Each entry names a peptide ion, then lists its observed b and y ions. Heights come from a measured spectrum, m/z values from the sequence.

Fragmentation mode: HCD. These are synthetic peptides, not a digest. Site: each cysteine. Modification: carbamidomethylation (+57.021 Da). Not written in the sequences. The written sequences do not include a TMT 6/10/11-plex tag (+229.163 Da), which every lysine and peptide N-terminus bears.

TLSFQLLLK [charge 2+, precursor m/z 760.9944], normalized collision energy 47
1032.629 [9] b7+,
990.655 [3] y6+,
919.545 [31] b6+,
806.461 [85] b5+,
715.528 [14] y4+,
678.402 [40] b4+,
602.444 [24] y3+,
531.334 [74] b3+,
489.360 [45] y2+,
444.302 [47] b2+,
376.276 [88] y1+,
331.218 [100] b1+

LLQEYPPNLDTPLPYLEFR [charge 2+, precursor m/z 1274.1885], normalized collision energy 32
1834.937 [2] y15+,
1723.947 [1] b13+,
1671.874 [22] y14+,
1574.821 [4] y13+,
1513.810 [3] b11+,
1412.762 [12] b10+,
1363.726 [3] y11+,
1297.735 [2] b9+,
1250.642 [4] y10+,
1184.651 [3] b8+,
1135.615 [47] y9+,
1034.567 [12] y8+,
973.556 [6] b6+,
937.514 [1] y7+,
876.503 [100] b5+,
836.441 [24] y14++,
824.430 [18] y6+,
727.377 [1] y5+,
713.440 [77] b4+,
584.397 [27] b3+,
564.314 [3] y4+,
456.338 [28] b2+,
451.230 [4] y3+,
343.254 [30] b1+,
322.187 [15] y2+,
175.119 [6] y1+

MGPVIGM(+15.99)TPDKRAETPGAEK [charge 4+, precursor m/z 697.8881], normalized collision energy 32
1244.622 [10] b10+,
879.494 [20] b12++,
810.114 [10] y19+++,
730.430 [20] y5+,
653.358 [20] b14+++,
614.353 [20] b4+,
586.665 [20] b12+++,
586.337 [30] y12+++,
515.644 [100] y10+++,
376.276 [10] y1+,
365.718 [10] y5++

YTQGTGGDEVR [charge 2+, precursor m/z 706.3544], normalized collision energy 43
1138.521 [9] b9+,
1019.475 [12] y10+,
1009.479 [21] b8+,
918.428 [4] y9+,
894.452 [3] b7+,
837.430 [4] b6+,
790.369 [11] y8+,
780.409 [8] b5+,
733.348 [3] y7+,
679.361 [12] b4+,
632.300 [7] y6+,
622.340 [16] b3+,
575.278 [3] y5+,
518.257 [3] y4+,
494.281 [21] b2+,
403.230 [62] y3+,
393.234 [43] b1+,
274.187 [100] y2+,
175.119 [83] y1+

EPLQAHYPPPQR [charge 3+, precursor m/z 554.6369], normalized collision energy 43
965.495 [2] y8+,
905.504 [2] b6+,
894.458 [3] y7+,
768.445 [55] b5+,
757.399 [17] y6+,
697.408 [72] b4+,
652.349 [1] y11++,
594.336 [100] y5+,
583.314 [1] b8++,
569.350 [46] b3+,
534.787 [3] b7++,
497.283 [40] y4+,
456.266 [28] b2+,
453.256 [9] b6++,
400.230 [22] y3+,
359.213 [56] b1+,
303.178 [2] y2+,
297.672 [5] y5++,
249.145 [8] y4++,
200.619 [1] y3++,
175.119 [32] y1+

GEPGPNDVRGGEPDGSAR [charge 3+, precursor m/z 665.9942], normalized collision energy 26
896.431 [17] b7+,
803.887 [33] b14++,
550.776 [100] y11++,
390.210 [33] y4+

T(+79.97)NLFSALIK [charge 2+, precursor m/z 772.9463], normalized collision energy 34
1169.617 [7] b8+,
1134.708 [36] y8+,
1056.533 [11] b7+,
1020.665 [14] y7+,
943.449 [5] b6+,
907.581 [43] y6+,
872.412 [3] b5+,
785.380 [18] b4+,
760.513 [51] y5+,
673.481 [26] y4+,
638.311 [24] b3+,
602.444 [33] y3+,
525.227 [14] b2+,
489.360 [44] y2+,
411.184 [47] b1+,
376.276 [100] y1+

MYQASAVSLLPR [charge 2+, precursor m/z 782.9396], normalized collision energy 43
1204.668 [30] y11+,
1180.623 [6] b9+,
1067.539 [36] b8+,
1041.605 [19] y10+,
980.507 [37] b7+,
913.547 [27] y9+,
881.439 [81] b6+,
842.509 [17] y8+,
810.402 [50] b5+,
755.477 [15] y7+,
723.370 [41] b4+,
684.440 [14] y6+,
652.333 [66] b3+,
585.372 [18] y5+,
524.274 [59] b2+,
498.340 [11] y4+,
385.256 [23] y3+,
361.211 [93] b1+,
272.172 [100] y2+,
175.119 [54] y1+

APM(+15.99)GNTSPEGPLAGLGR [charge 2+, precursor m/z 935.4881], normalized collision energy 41
1325.681 [12] y14+,
1268.659 [3] y13+,
1187.556 [1] b10+,
1154.616 [7] y12+,
1130.535 [1] b9+,
1053.569 [17] y11+,
966.537 [39] y10+,
904.440 [5] b7+,
869.484 [4] y9+,
817.408 [2] b6+,
740.441 [68] y8+,
716.360 [1] b5+,
683.420 [12] y7+,
586.367 [2] y6+,
545.295 [2] b3+,
483.772 [1] y10++,
473.283 [13] y5+,
402.246 [14] y4+,
398.260 [6] b2+,
345.224 [3] y3+,
301.207 [100] b1+,
232.140 [8] y2+,
175.119 [19] y1+

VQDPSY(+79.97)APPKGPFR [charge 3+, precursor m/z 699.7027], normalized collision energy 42
1525.777 [2] y11+,
1428.724 [2] y10+,
1341.692 [1] y9+,
1098.662 [5] y8+,
1070.476 [4] b7+,
1027.625 [22] y7+,
999.439 [3] b6+,
961.995 [1] b13++,
930.572 [13] y6+,
833.519 [2] y5+,
763.392 [21] y11++,
756.409 [15] b5+,
671.350 [2] y9++,
669.377 [3] b4+,
572.324 [100] b3+,
549.835 [8] y8++,
514.316 [39] y7++,
476.262 [20] y4+,
465.790 [8] y6++,
457.297 [23] b2+,
419.240 [7] y3+,
417.263 [1] y5++,
329.239 [34] b1+,
322.187 [1] y2+,
175.119 [24] y1+

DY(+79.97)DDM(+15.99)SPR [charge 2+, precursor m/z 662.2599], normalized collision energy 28
1149.401 [5] b7+,
1052.348 [12] b6+,
979.323 [5] y7+,
965.316 [8] b5+,
818.281 [100] b4+,
703.254 [54] b3+,
621.266 [75] y5+,
506.239 [87] y4+,
359.204 [17] y3+,
345.197 [11] b1+,
272.172 [29] y2+,
175.119 [11] y1+